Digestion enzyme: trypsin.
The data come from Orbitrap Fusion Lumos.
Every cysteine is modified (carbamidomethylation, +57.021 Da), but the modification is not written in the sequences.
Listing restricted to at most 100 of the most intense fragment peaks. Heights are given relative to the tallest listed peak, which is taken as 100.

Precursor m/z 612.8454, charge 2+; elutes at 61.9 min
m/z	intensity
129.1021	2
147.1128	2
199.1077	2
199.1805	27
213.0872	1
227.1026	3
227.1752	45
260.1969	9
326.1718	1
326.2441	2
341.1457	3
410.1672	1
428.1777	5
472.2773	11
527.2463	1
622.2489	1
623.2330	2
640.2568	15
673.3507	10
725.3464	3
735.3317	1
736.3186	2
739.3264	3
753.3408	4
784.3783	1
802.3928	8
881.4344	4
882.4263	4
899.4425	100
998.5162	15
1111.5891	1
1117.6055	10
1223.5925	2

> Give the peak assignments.
147.1128 [y(1) +K]; 260.1969 [y(2) +I]; 472.2773 [y(4) +PD]; 673.3507 [y(6) +NS]; 802.3928 [y(7) +E]; 899.4425 [y(8) +P]; 998.5162 [y(9) +V]; 1111.5891 [y(10) +L]; 227.1752 [b(2) +IL]; 326.2441 [b(3) +V]; 129.1021 [y(1)-H2O]; 784.3783 [y(7)-H2O]; 881.4344 [y(8)-H2O]; 882.4263 [y(8)-NH3]; 199.1805 [a(2)]; 199.1077 [internal PE-CO]; 213.0872 [internal PD]; 227.1026 [internal PE]; 326.1718 [internal VPE]; 341.1457 [internal PEN]; 428.1777 [internal PENS]; 640.2568 [internal PENSPD]

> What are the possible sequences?
ILVPENSPDIK (99%)

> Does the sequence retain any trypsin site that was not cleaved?
Missed cleavages: none.

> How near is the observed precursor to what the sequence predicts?
Calculated m/z 612.8454 implies an error of +0.1 ppm.

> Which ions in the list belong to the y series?
y1, y2, y4, y6, y7, y8, y9 and y10.